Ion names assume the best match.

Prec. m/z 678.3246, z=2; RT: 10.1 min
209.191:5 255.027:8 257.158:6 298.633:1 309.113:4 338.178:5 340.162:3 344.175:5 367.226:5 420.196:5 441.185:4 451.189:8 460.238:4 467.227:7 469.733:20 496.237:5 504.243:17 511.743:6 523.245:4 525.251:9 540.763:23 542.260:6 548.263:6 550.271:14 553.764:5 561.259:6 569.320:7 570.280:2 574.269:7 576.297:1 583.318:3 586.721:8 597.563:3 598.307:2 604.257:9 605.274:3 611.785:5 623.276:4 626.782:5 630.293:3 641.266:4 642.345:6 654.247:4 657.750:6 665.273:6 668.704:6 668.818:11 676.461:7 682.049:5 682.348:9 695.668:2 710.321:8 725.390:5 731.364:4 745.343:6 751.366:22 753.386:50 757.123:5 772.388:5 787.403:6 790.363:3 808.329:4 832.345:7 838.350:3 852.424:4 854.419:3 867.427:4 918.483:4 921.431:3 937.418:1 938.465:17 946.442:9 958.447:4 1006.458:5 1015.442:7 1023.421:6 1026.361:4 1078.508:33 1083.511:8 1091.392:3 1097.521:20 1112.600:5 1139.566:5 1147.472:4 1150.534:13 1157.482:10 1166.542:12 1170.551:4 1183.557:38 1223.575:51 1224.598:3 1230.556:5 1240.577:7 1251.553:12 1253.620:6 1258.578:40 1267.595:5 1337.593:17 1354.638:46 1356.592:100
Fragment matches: 745.34 [y9], 338.18 [b3 +HVT], 682.35 [b7], 753.39 [b8 +A], 867.43 [b9 +N], 938.47 [b10 +A], 469.73 [b10²⁺], 1183.56 [b13 +SAS], 1240.58 [b14 +G], 921.43 [b10-NH3], 504.24 [b11-H2O²⁺], 1078.51 [b12-H2O], 1166.54 [b13-NH3], 611.79 [b14-H2O²⁺], 725.39 [a8]
ID: HVTTTAAANASASGP [99%]
Modifications: none
Error: -9.6 ppm
Matched intensity: 24%
Bond coverage: 8 of 14
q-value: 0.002
Protein: non-specific serine/threonine protein kinase (PDIGIT_LOCUS10061, A0A9W4UJ77)
Termini: one end was not made by the enzyme
Order not shown by the fragments: H1-T3, T4-A6, S11-S13

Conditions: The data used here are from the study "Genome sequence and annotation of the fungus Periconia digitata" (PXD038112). Species: Periconia digitata. Sample details: strain: Y3 (CNCM I-4278); material: mycelium. The peptides result from digestion with trypsin. Instrument = timsTOF Pro.